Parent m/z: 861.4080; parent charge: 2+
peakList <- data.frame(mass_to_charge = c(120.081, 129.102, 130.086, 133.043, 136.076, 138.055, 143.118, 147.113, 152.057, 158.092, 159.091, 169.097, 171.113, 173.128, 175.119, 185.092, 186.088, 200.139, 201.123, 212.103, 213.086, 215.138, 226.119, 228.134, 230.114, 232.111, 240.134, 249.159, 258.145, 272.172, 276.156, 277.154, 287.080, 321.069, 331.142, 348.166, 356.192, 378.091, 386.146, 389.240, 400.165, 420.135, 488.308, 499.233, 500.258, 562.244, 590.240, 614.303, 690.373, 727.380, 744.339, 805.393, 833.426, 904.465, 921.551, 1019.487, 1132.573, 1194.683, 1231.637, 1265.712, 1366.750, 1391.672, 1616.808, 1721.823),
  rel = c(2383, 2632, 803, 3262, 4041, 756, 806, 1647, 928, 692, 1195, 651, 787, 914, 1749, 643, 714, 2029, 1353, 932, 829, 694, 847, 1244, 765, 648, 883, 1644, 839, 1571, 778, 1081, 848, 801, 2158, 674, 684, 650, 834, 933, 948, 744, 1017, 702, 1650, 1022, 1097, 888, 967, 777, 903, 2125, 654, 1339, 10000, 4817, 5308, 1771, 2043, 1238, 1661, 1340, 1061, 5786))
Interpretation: LGC[Carbamidomethyl]C[Carbamidomethyl]VIDVDSDVLEK
Probability: 99%
Also possible: none close
Modifications: carbamidomethylation on C3 and carbamidomethylation on C4; Chemical formula: C71H120N18O27S2; Calculated monoisotopic mass: 1720.8012 Da; Precursor error: +0.2 ppm; Share of listed intensity explained: 38%; Bonds covered: 12 of 14; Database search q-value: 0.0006; Source protein: Threonine synthase-like 1 (Thnsl1, Q8BH55); Species: Mus musculus; Observed mass: 1720.801 Da
Peak annotations:
y10: 1132.57
y9: 1019.49
imm. C(cam): 133.04
y1-H2O: 129.10
b3: 331.14
y7: 805.39
y11: 1231.64
y1: 147.11
y12: 1391.67
y8: 904.47
b5: 590.24
a5: 562.24
y4: 488.31
y6: 690.37
y3: 389.24
y2-H2O: 258.15
a2: 143.12
y1-NH3: 130.09
b2: 171.11
y2: 276.16
internal C[Carbamidomethyl]C[Carbamidomethyl]V: 420.14
internal GC[Carbamidomethyl]C[Carbamidomethyl]: 378.09

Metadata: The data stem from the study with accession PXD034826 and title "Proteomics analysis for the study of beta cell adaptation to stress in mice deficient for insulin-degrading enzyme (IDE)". The sample analysed here came from Mus musculus. The sample: strain: NOD; material: pancreatic islets. The digest was prepared with trypsin. Run on timsTOF. Processing: isotope clusters collapsed and converted to charge 1; other peaks left as measured.